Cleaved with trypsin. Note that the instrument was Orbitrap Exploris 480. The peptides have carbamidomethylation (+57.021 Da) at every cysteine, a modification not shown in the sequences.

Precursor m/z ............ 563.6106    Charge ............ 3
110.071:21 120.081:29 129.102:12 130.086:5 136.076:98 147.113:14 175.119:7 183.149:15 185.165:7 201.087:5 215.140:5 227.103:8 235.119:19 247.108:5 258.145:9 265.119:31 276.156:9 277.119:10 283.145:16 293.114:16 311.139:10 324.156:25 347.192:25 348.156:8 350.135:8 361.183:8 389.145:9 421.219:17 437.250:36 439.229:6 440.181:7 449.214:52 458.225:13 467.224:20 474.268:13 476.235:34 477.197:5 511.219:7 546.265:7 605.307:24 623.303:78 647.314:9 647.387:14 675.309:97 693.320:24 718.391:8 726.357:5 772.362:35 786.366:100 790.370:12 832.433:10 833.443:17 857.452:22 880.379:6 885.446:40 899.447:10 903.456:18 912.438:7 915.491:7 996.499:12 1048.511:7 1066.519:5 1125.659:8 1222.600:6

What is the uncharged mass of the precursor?
The expression (m/z − 1.00728) × 3 evaluates to 1687.810 Da.

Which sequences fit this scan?
ESLHPEPIYFEAEK (99%)

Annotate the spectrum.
{"y6": 786.366, "Imm-Y": 136.076, "b6-H2O": 675.309, "y5": 623.303, "b4-H2O": 449.214, "b8-H2O": 885.446, "b7-H2O": 772.362, "y4": 476.235, "Imm-F": 120.081, "y3": 347.192, "int PEP": 324.156, "b6": 693.320, "Imm-H": 110.071, "b4": 467.224, "int HP": 235.119, "b8": 903.456, "int YF-CO": 283.145, "y1": 147.113, "y4-H2O": 458.225, "b7": 790.370, "y8": 996.499, "y1-H2O": 129.102, "int YF": 311.139, "int FE": 277.119, "y7": 899.447, "y2": 276.156, "y2-H2O": 258.145, "int FEA": 348.156, "int PE": 227.103, "b5-H2O": 546.265, "int YFEA": 511.219, "b9-H2O": 1048.511, "int YFE": 440.181, "y10": 1222.600, "a4": 439.229, "y1-NH3": 130.086, "int EA": 201.087, "int FEAE": 477.197, "b9": 1066.519}

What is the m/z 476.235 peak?
m/z 476.235 is assigned as y4, that is, the last 4 residues (EAEK), charge 1+.

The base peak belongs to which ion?
m/z 786.366 = y6; the last 6 residues (YFEAEK), charge 1+.

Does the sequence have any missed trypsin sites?
No site was missed.

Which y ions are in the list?
y1, y2, y3, y4, y5, y6, y7, y8 and y10.